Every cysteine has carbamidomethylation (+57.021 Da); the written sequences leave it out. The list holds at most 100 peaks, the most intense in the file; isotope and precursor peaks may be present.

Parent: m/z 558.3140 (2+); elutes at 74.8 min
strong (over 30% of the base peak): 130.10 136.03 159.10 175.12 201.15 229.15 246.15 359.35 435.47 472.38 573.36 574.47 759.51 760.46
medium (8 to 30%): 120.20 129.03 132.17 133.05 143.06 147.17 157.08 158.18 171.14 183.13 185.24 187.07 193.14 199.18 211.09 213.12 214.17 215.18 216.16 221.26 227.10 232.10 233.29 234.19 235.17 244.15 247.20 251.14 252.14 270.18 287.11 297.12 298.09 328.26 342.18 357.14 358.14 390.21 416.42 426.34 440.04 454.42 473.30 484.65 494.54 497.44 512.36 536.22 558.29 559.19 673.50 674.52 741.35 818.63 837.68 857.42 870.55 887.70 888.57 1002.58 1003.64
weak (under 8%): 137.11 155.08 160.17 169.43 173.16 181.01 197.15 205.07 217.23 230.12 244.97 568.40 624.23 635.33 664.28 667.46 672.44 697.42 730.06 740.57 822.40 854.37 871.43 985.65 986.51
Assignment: LDQWTLLAR
Match confidence: high, 99%
Modifications: none
Chemical formula: C51H82N14O14
Calculated monoisotopic mass: 1114.6135 Da
Matched intensity: 43%
Cleavages seen: 8 of 8
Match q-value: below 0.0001
Residues the ladder does not order: none
Fragment ions:
- y5, 573.36
- y6, 759.51
- y3, 359.35
- y6 iso1, 760.46
- y1, 175.12
- imm(W), 159.10
- y5 iso1, 574.47
- a2, 201.15
- b2, 229.15
- y4, 472.38
- y2, 246.15
- y7, 887.70
- y8, 1002.58
- b3, 357.14
- b7, 870.55
- y4 iso1, 473.30
- y8 iso1, 1003.64
- b2-18, 211.09
- b3 iso1, 358.14
- b7 iso1, 871.43
- y8-17, 985.65
- y8-17 iso1, 986.51

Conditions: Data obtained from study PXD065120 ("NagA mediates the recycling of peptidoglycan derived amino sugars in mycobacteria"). The sample originates from Mycolicibacterium smegmatis. Conditions of this sample: material: whole cells; medium: Middlebrook 7H9; time: mid-exponential phase (OD600 0.8); genotype: wild type. The proteins had been digested by trypsin. Which instrument? Orbitrap Fusion. Fragments were measured at unit resolution, so match them within 0.5 m/z.